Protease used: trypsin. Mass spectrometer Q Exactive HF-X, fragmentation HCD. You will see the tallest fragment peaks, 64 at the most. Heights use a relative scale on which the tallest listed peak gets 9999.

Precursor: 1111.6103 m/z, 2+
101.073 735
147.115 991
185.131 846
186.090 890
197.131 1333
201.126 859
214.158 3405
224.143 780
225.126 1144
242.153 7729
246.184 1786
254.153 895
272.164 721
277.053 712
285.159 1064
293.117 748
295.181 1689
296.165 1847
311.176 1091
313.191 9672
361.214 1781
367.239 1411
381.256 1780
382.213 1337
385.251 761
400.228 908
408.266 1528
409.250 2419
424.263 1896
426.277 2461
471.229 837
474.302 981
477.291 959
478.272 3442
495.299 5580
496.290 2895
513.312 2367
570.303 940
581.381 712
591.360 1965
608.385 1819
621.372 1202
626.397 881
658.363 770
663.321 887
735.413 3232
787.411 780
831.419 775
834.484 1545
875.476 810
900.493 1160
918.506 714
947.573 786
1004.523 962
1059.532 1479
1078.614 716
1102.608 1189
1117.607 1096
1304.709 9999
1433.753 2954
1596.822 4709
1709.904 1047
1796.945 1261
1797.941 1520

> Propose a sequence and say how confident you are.
QLALSIYEPEMLVNFIDVK
Posterior probability: 99%
Runners-up: nothing close

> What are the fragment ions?
101.073 a1 | 147.115 y1 | 185.131 int(LA) | 201.126 int(LS) | 214.158 a2 | 224.143 b2-H2O | 225.126 b2-NH3 | 242.153 b2 | 246.184 y2 | 254.153 int(ALS-H2O) | 272.164 int(ALS) | 293.117 int(YE) | 295.181 b3-H2O | 296.165 b3-NH3 | 313.191 b3 | 361.214 y3 | 385.251 int(LALS) | 408.266 b4-H2O | 409.250 b4-NH3 | 426.277 b4 | 474.302 y4 | 495.299 b5-H2O | 513.312 b5 | 570.303 int(PEMLV) | 608.385 b6-H2O | 621.372 y5 | 626.397 b6 | 735.413 y6 | 834.484 y7 | 900.493 b8-H2O | 918.506 b8 | 947.573 y8 | 1078.614 y9 | 1102.608 prec-H2O++ | 1304.709 y11 | 1433.753 y12 | 1596.822 y13 | 1709.904 y14 | 1796.945 y15 | 1797.941 y15 isotope
Another precursor seems to contribute: C[Carbamidomethyl]DMVDDEELLELVEMEVR/2 at m/z 1112.51, with 663.321 y5 | 875.476 y7 | 1004.523 y8 | 1117.607 y9